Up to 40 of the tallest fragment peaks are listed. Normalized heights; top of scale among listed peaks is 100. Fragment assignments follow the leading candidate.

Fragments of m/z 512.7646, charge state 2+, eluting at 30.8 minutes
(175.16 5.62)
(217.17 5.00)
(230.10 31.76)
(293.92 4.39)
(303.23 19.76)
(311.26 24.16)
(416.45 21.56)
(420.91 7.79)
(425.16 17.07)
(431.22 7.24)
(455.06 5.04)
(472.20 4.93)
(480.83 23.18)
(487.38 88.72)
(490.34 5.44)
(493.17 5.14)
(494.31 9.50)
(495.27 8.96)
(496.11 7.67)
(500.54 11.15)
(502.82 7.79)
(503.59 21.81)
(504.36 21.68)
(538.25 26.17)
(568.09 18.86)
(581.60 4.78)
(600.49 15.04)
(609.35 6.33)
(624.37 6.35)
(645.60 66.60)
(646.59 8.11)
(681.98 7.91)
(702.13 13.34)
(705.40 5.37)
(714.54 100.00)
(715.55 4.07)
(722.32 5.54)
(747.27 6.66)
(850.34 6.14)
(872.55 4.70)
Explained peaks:
- y1, 175.16
- y2, 303.23
- y3, 416.45
- y4, 487.38
- y5, 600.49
- y6, 714.54
- y7^2, 431.22
- b2, 311.26
- b3, 425.16
- b4, 538.25
- b5, 609.35
- b6, 722.32
- b7, 850.34
- b6-17, 705.40
- y6 isotope, 715.55
Interpretation: YM[Oxidation]NIALQR, probability 0.99
Mods: oxidation on M2; Monoisotopic mass: 1023.5172 Da; Explained intensity: 53%; Cleavages seen: 7 of 7; Measured neutral mass: 1023.515 Da; Order taken from the database: none

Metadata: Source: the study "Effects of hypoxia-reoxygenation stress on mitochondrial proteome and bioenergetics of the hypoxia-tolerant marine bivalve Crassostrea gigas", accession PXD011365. Source organism: Magallana gigas. Sample details: material: gill mitochondria. The protein sample was treated with trypsin for digestion. Ions fragmented via CID. Fragments were measured at unit resolution, so match them within 0.5 m/z.